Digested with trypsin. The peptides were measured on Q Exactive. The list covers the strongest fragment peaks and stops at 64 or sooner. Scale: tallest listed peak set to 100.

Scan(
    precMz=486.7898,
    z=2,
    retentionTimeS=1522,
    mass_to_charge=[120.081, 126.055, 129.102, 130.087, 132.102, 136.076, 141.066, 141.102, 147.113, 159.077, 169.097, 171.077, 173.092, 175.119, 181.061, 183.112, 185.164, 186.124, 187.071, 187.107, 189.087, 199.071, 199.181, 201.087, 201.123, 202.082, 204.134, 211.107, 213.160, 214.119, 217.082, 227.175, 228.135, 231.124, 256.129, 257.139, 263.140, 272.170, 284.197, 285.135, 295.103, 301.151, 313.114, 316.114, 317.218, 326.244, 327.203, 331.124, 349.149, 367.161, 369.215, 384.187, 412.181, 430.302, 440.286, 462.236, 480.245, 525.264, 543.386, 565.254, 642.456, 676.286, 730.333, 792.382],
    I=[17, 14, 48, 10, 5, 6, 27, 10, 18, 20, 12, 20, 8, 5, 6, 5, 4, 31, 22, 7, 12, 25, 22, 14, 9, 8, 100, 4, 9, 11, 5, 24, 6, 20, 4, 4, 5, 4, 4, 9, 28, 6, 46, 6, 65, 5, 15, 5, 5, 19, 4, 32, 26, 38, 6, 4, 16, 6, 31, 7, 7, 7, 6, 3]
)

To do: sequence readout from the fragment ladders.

Precursor neutral mass is 971.565 Da (m/z 486.7898, charge state 2+).

y ions read from the C-terminal end; the starting point is water plus a proton (19.018):
y1 147.113: +128.095 = K
y2 204.134: +57.021 = G
y3 317.218: +113.084 = L/I
y4 430.302: +113.084 = L/I
y5 543.386: +113.084 = L/I
y6 642.456: +99.070 = V
MH+ minus the last y ion: 330.12 = unidentified residues

The b-ion series, read from the N-terminus, with a start of 1.007 (one proton):
b2 217.082: +216.075 = perhaps C + L/I, or D + T, or E + S (order unknown)
b3 331.124: +114.042 = N

So far the sequence reads [216.075]NVLLLGK, with masses in place of the unread parts. Mass does not tell L from I, so L stands for either.

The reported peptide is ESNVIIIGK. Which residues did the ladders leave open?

216.075 Da is ES, whose residues add up to 216.075.
Whole peptide: calculated 971.565 Da, measured 971.565.

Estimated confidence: confident
Peak labels: 204.134 is y2, 317.218 is y3, 129.102 is y1-H2O, 313.114 is b3-H2O, 430.302 is y4, 543.386 is y5, 186.124 is y2-H2O, 412.181 is b4-H2O, 199.071 is b2-H2O, 227.175 is internal II, 199.181 is internal II-CO, 147.113 is y1, 327.203 is internal NVI, 189.087 is a2, 214.119 is internal NV, 130.087 is y1-NH3, 213.160 is internal VI, 202.082 is internal SN, 187.107 is y2-NH3, 642.456 is y6, 440.286 is internal NVII, 301.151 is internal SNV, 525.264 is b5-H2O, 326.244 is internal VII, 217.082 is b2, 331.124 is b3, 185.164 is internal VI-CO, 284.197 is internal IIG